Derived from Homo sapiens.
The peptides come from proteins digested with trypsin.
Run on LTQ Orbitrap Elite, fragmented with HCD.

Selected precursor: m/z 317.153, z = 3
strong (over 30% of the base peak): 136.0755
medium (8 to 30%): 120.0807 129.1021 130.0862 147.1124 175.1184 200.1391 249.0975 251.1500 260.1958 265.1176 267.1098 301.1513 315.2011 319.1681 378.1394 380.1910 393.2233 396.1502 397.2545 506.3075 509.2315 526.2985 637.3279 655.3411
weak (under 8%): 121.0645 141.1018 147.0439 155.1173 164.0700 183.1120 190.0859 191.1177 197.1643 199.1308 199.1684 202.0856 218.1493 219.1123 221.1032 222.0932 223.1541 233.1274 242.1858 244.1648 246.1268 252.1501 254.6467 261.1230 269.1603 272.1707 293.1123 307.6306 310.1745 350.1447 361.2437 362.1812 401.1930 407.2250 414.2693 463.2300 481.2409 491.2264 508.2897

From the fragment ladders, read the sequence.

Neutral precursor mass: 948.437 Da, from m/z 317.153 at charge 3+.

Here is the y series, read from the C-terminus and starting from water plus a proton (19.018):
y1 147.1124: +128.0946 = K
y2 260.1958: +113.0834 = L/I
y3 397.2545: +137.0587 = H
y4 526.2985: +129.0440 = E
y5 655.3411: +129.0426 = E
Subtract the last y ion from the whole peptide (MH+): 294.10 = maybe F + M(+15.99), or M + Y; order not shown

Result: (294.10 Da)EEHLK, incomplete where a mass is shown. L is written for L/I.

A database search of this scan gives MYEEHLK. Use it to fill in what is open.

The gap of 294.10 is MY, calculated 294.104.
Whole peptide: calculated 948.438 Da, measured 948.437.

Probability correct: 99%
What each peak is: {"129.1021": "y1-H2O", "130.0862": "y1-NH3", "136.0755": "Y immonium", "147.1124": "y1", "199.1308": "y3++", "242.1858": "y2-H2O", "254.6467": "y4-H2O++", "260.1958": "y2", "319.1681": "y5-H2O++", "362.1812": "int(EHL-H2O)", "378.1394": "int(EEH-H2O)", "380.1910": "int(EHL)", "396.1502": "int(EEH)", "397.2545": "y3", "401.1930": "y6-NH3++", "508.2897": "y4-H2O", "509.2315": "int(EEHL)", "526.2985": "y4", "637.3279": "y5-H2O", "655.3411": "y5"}